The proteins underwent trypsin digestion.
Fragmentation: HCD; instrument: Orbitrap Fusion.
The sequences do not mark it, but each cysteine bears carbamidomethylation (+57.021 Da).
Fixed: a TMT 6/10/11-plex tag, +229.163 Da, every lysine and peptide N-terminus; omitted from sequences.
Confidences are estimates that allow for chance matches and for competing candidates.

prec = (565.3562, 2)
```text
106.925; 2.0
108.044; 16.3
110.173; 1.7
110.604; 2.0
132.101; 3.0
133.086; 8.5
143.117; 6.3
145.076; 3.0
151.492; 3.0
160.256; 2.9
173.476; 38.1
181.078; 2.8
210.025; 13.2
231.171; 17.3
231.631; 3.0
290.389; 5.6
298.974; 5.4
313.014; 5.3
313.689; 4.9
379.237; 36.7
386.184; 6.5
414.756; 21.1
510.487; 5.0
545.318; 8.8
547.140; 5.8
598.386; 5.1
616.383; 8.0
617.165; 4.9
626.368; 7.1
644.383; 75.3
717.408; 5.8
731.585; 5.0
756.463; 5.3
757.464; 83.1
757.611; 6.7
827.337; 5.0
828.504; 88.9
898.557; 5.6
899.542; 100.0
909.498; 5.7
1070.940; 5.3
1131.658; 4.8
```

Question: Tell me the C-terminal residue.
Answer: The residue is leucine or isoleucine (L/I).

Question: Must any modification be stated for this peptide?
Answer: No modifications to list.

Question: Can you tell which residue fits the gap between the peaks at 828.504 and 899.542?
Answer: They sit 71.038 apart, and that matches alanine (A) (residue mass 71.037).

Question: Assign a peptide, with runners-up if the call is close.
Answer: LDSVLAAVL
Assignment confidence: secure
Close rivals: nothing close

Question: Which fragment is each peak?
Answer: 899.542 [b7]; 828.504 [b6]; 757.464 [b5]; 644.383 [b4]; 231.171 [y2]; 545.318 [b3]; 616.383 [a4]; 626.368 [b4-H2O]; 132.101 [y1]

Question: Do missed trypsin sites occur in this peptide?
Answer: Count: 0.